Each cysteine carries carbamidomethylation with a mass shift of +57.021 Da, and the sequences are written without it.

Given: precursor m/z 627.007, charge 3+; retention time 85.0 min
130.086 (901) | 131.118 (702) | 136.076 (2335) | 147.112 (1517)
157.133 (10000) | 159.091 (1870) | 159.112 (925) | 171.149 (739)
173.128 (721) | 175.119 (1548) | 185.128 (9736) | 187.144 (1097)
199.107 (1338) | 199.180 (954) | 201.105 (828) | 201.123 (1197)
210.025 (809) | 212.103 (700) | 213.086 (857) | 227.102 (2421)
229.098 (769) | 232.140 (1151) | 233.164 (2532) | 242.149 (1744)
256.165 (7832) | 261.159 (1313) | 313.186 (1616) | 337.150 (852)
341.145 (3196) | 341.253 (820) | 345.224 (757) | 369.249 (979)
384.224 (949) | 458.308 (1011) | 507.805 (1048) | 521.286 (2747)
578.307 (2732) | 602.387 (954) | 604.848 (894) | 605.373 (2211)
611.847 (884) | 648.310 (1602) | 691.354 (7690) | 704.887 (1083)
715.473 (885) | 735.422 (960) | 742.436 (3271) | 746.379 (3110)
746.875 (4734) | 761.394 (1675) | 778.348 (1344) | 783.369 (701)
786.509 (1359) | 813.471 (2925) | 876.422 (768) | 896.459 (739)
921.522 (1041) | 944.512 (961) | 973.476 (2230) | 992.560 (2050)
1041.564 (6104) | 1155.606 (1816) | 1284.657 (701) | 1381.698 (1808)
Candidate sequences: {"AIALQPENPMAHFLLGR via the M+1 peak": "90%"}
Modifications: none; Molecular formula: C85H136N24O22S; Matched intensity: 71%; Organism: Homo sapiens; Neutral mass: 1877.999 Da (M+1 peak); Residues the ladder does not order: A1-I2
Annotation: 157.13: a2, 185.13: b2, 256.17: b3, 691.35: y12 2+, 1041.56: y9, 746.88: y13-NH3 2+, 742.44: y6, 341.15: internal PEN, 746.38: y13-H2O 2+, 813.47: y7, 521.29: y9 2+, 578.31: y10 2+, 233.16: internal FL-CO, 227.10: internal PE, 605.37: y5, 1155.61: y10, 1381.70: y12, 242.15: internal LQ, 313.19: internal ALQ, 175.12: y1, 199.11: internal PE-CO, 261.16: internal FL, 232.14: y2, 458.31: y4, 369.25: b4, 944.51: y8, 201.11: internal PM-CO, 341.25: a4, 229.10: internal PM, 345.22: y3, 1284.66: y11, 212.10: internal NP

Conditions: The sample was sourced from Homo sapiens. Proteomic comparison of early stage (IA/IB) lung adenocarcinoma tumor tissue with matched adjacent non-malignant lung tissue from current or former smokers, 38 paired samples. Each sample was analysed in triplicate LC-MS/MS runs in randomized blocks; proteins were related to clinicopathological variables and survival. Experimental condition: material: lung tissue; clinical group: lung adenocarcinoma tumor; method: nanoLC-MS/MS, Q Exactive Plus, data-dependent, label-free. The proteins underwent trypsin digestion. Fragmentation technique: HCD.